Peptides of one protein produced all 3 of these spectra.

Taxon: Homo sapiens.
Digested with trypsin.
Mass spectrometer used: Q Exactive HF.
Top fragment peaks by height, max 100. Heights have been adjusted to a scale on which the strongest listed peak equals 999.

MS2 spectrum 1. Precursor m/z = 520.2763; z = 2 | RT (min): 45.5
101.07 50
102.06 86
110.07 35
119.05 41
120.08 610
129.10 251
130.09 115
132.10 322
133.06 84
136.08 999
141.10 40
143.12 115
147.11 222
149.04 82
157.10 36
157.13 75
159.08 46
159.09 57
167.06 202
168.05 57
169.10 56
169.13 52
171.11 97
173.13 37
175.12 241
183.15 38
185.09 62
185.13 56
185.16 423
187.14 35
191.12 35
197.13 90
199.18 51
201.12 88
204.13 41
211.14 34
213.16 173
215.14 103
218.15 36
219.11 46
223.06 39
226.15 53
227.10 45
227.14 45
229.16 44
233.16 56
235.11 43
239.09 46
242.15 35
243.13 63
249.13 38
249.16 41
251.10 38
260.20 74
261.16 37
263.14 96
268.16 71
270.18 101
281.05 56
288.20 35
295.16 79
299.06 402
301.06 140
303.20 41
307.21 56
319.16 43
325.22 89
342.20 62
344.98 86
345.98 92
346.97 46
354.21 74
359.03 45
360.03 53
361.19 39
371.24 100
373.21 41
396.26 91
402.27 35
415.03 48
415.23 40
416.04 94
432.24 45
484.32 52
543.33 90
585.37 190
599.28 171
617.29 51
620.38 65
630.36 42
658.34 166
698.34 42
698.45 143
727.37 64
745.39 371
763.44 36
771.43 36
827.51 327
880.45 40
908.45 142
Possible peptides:
  KPVAFSDYI [almost certain]
Annotated peaks: 120.08 = immonium F | 132.10 = y1 | 136.08 = immonium Y | 226.15 = b2 | 268.16 = internal-PVA | 295.16 = y2 | 307.21 = b3-H2O | 325.22 = b3 | 396.26 = b4 | 415.23 = internal-PVAF | 543.33 = b5 | 617.29 = internal-PVAFSD | 630.36 = b6 | 727.37 = b7-H2O | 745.39 = b7 | 880.45 = a8 | 908.45 = b8

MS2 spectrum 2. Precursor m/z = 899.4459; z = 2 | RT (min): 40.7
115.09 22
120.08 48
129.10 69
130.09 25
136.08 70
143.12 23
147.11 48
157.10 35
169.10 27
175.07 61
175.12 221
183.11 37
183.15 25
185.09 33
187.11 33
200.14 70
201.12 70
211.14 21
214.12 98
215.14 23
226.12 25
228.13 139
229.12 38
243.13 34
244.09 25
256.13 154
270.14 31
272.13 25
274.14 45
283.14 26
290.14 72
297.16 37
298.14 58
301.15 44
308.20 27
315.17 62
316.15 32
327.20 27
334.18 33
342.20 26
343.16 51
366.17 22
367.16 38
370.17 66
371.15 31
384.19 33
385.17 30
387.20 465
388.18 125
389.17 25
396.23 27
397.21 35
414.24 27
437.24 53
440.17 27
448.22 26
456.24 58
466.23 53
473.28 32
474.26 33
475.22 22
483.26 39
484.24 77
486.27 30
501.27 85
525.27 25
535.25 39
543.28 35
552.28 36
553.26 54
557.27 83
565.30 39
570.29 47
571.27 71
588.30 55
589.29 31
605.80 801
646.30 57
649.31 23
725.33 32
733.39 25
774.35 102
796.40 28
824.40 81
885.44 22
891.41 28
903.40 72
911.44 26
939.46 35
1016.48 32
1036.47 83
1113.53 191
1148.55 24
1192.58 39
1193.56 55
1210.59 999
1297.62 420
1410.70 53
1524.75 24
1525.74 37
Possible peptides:
  SSVNLSPPLEQC(cam)VPDR [almost certain]
Annotated peaks: 157.10 = internal-SP-CO | 169.10 = internal-SV-H2O | 175.07 = b2 | 175.12 = y1 | 183.11 = internal-LS-H2O | 183.15 = internal-PL-CO | 185.09 = internal-SP | 187.11 = internal-SV | 200.14 = internal-NL-CO | 201.12 = internal-LS | 211.14 = internal-PL | 214.12 = internal-VN | 215.14 = internal-LE-CO | 228.13 = internal-NL | 243.13 = internal-LE | 256.13 = b3-H2O | 272.13 = y2-H2O | 274.14 = b3 | 283.14 = internal-SVN-H2O | 290.14 = y2 | 297.16 = internal-NLS-H2O | 301.15 = internal-SVN | 308.20 = internal-PPL | 315.17 = internal-NLS | 327.20 = internal-VNL | 370.17 = b4-H2O | 371.15 = b4-NH3 | 387.20 = y3 | 388.18 = b4 | 437.24 = internal-PPLE | 483.26 = b5-H2O | 484.24 = b5-NH3 | 486.27 = y4 | 501.27 = b5 | 557.27 = y9++ | 565.30 = internal-PPLEQ | 570.29 = b6-H2O | 571.27 = b6-NH3 | 588.30 = b6 | 605.80 = y10++ | 646.30 = y5 | 649.31 = y11++ | 725.33 = internal-PPLEQC(cam) | 774.35 = y6 | 903.40 = y7 | 1016.48 = y8 | 1113.53 = y9 | 1192.58 = y10-H2O | 1193.56 = y10-NH3 | 1210.59 = y10 | 1297.62 = y11 | 1410.70 = y12 | 1524.75 = y13

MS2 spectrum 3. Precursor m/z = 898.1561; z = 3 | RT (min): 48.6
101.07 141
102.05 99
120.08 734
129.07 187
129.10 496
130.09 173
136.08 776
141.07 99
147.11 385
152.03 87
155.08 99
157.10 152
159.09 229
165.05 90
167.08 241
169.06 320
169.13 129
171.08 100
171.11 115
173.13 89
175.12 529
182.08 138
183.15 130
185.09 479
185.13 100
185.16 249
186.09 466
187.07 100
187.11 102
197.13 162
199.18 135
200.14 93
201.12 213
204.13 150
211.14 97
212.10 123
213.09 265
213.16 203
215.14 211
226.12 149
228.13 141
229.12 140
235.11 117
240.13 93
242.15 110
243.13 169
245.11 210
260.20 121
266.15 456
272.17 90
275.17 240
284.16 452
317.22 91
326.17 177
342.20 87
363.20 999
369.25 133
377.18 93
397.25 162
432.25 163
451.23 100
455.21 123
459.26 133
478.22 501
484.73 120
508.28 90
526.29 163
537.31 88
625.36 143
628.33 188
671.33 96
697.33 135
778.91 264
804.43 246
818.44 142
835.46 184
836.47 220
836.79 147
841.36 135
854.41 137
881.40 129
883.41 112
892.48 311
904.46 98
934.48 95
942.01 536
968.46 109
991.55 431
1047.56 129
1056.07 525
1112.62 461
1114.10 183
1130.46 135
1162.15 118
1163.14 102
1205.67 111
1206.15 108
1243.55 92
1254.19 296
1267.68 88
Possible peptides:
  GQPSVLQ(deam)VVNLPIVERPVC(cam)KDSTR [almost certain]
Annotated peaks: 101.07 = immonium Q | 102.05 = immonium E | 169.06 = b2-NH3 | 175.12 = y1 | 186.09 = b2 | 266.15 = internal-PSV-H2O | 284.16 = internal-PSV | 342.20 = internal-VLQ(deam) | 363.20 = y3 | 397.25 = internal-PSVL | 451.23 = b5-H2O | 478.22 = y4 | 526.29 = internal-PSVLQ(deam) | 625.36 = internal-PSVLQ(deam)V | 778.91 = y13++ | 835.46 = y14++ | 836.47 = y22+++ | 892.48 = y15++ | 942.01 = y16++ | 991.55 = y17++ | 1047.56 = y18-NH3++ | 1056.07 = y18++ | 1112.62 = y19++ | 1162.15 = y20++ | 1205.67 = y21++ | 1254.19 = y22++

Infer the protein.
Prothrombin (F2, P00734).

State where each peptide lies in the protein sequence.
SSVNLSPPLEQCVPDR (202-217), KPVAFSDYI (470-478), GQPSVLQVVNLPIVERPVCKDSTR (518-541).

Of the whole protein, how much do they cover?
The peptides cover 49 of the 622 residues, i.e. 8%.